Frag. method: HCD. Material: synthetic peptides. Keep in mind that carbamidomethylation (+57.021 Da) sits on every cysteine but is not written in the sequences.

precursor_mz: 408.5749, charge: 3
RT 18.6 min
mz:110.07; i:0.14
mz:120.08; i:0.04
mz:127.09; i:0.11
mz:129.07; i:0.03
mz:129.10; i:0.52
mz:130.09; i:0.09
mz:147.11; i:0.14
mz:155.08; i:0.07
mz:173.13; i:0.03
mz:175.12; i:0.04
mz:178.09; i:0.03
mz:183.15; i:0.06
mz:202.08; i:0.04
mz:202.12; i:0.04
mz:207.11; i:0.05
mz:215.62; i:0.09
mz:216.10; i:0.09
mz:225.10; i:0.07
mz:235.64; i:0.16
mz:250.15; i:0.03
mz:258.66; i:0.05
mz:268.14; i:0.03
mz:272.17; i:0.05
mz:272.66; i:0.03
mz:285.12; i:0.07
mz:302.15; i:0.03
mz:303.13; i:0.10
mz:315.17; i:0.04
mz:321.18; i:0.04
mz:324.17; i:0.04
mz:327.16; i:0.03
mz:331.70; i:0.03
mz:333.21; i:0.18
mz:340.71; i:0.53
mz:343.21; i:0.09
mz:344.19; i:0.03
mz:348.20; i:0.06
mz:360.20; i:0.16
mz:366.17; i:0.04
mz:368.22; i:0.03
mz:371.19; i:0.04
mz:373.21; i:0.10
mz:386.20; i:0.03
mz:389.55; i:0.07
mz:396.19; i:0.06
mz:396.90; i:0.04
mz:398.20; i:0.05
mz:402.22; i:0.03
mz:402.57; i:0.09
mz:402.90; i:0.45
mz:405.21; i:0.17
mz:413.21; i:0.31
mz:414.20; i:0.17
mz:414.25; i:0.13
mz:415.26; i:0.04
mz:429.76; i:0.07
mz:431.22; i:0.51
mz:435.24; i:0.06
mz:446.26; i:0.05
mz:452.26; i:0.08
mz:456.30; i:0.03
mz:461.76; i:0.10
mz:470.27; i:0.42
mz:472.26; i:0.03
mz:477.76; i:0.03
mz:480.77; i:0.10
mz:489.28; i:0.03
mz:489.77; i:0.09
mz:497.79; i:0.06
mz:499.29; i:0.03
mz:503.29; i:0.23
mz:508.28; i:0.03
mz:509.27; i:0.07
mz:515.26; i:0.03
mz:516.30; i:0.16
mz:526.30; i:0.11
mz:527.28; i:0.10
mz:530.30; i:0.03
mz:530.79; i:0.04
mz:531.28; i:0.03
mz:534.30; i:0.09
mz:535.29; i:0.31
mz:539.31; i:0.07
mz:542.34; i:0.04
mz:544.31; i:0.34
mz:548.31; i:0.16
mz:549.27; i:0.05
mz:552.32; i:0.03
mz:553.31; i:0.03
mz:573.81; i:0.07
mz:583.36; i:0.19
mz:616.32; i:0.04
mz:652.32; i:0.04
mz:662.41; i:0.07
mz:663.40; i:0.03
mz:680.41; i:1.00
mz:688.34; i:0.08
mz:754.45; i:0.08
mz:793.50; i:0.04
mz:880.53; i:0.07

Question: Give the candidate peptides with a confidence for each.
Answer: KTNSLPLHSVK
Est. probability: 99%
Other possibilities: none

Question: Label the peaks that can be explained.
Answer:
110.07: imm. H
129.10: y1-H2O
130.09: y1-NH3
147.11: y1
202.08: int. NS
207.11: b4-H2O²⁺
216.10: int. TN
225.10: int. HS
235.64: y4²⁺
272.66: b5²⁺
285.12: int. TNS-H2O
303.13: int. TNS
315.17: int. NSL
321.18: b6²⁺
324.17: int. HSV
327.16: b3-NH3
331.70: y6-H2O²⁺
333.21: y3
340.71: y6²⁺
344.19: b3
348.20: int. PLH
402.57: p-H2O³⁺
402.90: p-NH3³⁺
413.21: b4-H2O
414.20: b4-NH3
431.22: b4
435.24: int. PLHS
446.26: b8²⁺
452.26: y4-H2O
470.27: y4
480.77: b9-H2O²⁺
489.28: y9-NH3²⁺
489.77: b9²⁺
497.79: y9²⁺
526.30: b5-H2O
527.28: b5-NH3
530.30: b10-H2O²⁺
530.79: b10-NH3²⁺
534.30: int. PLHSV
539.31: b10²⁺
544.31: b5
548.31: y10²⁺
583.36: y5
662.41: y6-H2O
680.41: y6
754.45: b7
793.50: y7
880.53: y8

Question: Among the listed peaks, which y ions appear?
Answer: y1, y3, y4, y5, y6, y7, y8, y9 and y10.

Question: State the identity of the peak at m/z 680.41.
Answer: The annotation at m/z 680.41 is y6, which stands for the last 6 residues (PLHSVK), charge 1+.

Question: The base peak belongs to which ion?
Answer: At m/z 680.41 the ion is y6, which denotes the last 6 residues (PLHSVK), charge 1+.